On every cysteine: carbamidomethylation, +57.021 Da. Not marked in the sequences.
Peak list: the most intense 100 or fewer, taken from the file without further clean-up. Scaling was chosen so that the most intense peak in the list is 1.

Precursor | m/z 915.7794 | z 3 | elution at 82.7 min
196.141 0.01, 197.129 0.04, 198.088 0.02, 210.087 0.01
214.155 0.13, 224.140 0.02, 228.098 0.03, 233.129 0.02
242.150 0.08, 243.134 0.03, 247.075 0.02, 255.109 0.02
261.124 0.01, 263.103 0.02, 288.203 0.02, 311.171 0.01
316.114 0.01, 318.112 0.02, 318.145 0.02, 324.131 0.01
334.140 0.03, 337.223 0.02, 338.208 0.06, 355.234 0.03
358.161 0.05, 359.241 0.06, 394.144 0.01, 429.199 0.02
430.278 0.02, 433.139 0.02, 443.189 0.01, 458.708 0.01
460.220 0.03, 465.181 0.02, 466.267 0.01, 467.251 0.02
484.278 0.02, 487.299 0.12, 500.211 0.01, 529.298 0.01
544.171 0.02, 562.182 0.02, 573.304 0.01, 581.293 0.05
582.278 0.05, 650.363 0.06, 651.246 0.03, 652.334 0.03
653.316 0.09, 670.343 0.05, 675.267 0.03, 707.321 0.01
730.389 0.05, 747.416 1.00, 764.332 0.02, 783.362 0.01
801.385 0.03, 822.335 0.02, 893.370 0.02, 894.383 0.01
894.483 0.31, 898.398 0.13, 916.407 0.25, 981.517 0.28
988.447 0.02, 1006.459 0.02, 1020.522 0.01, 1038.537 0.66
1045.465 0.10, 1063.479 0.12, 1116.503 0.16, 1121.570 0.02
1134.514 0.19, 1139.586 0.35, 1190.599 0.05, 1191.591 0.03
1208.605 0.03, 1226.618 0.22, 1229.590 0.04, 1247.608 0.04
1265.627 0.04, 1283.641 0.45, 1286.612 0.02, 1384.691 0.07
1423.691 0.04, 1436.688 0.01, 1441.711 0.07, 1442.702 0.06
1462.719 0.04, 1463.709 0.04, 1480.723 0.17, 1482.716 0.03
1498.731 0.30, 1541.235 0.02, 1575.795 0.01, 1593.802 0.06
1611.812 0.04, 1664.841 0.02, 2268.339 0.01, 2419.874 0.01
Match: QILEDAMDFALGGTGSTGSFPYGAALR
Posterior probability: 0.99
PTMs: none; Formula: C121H185N31O40S; Intensity explained: 86%; Bonds covered: 22 of 26; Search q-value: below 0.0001
Peak labels: 214.16 (a2), 224.14 (b2-H2O), 233.13 (int PY-CO), 242.15 (b2), 243.13 (int LE), 247.08 (int MD), 261.12 (int PY), 263.10 (int DF), 288.20 (y2), 316.11 (int EDA), 318.11 (int DAM), 318.15 (int PYG), 334.14 (int DFA), 337.22 (b3-H2O), 338.21 (b3-NH3), 355.23 (b3), 358.16 (int LED), 359.24 (y3), 394.14 (int MDF), 429.20 (int LEDA), 430.28 (y4), 433.14 (int DAMD), 460.22 (int PYGAA), 465.18 (int AMDF), 466.27 (b4-H2O), 467.25 (b4-NH3), 484.28 (b4), 487.30 (y5), 573.30 (int PYGAAL), 581.29 (b5-H2O), 582.28 (b5-NH3), 650.36 (y6), 652.33 (b6-H2O), 653.32 (b6-NH3), 670.34 (b6), 730.39 (y7-NH3), 747.42 (y7), 801.39 (b7), 894.48 (y8), 898.40 (b8-H2O), 981.52 (y9), 1020.52 (y10-H2O), 1038.54 (y10), 1045.47 (b9-H2O), 1063.48 (b9), 1116.50 (b10-H2O), 1121.57 (y11-H2O), 1134.51 (b10), 1139.59 (y11), 1208.61 (y12-H2O), 1226.62 (y12), 1229.59 (b11-H2O), 1247.61 (b11), 1265.63 (y13-H2O), 1283.64 (y13), 1286.61 (b12-H2O), 1384.69 (y14), 1423.69 (y15-H2O), 1441.71 (y15), 1480.72 (y16-H2O), 1498.73 (y16), 1593.80 (y17-H2O), 1611.81 (y17), 1664.84 (y18-H2O)

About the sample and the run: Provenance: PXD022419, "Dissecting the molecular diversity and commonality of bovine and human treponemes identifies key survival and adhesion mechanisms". Sample details: organism: Treponema phagedenis; material: cell pellet. Digestion: trypsin. The instrument in this experiment was Q Exactive.